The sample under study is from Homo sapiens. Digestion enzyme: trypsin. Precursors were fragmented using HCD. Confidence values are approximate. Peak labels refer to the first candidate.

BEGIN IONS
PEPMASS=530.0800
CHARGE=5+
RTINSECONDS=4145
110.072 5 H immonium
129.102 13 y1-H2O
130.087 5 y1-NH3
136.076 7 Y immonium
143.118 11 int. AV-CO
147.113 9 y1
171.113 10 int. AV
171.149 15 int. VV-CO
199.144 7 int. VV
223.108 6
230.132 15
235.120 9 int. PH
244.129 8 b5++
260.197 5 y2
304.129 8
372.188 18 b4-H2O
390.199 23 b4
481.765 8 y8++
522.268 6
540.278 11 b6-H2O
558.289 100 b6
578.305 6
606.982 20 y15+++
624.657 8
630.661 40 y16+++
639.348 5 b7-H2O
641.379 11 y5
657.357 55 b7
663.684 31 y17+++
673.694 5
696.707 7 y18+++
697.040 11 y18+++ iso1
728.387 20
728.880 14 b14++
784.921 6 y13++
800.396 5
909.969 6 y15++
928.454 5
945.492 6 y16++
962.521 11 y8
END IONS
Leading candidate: KSSSPAVVASYLHEVQPHSPHFLK picked at isotope +1
Certainty: probable, 90%
Modified residues: none | Formula: C121H185N33O34 | Matched intensity: 85% | Bonds covered: 12 of 23 | Taxon: Homo sapiens | Observed mass: 2645.364 Da (M+1 peak)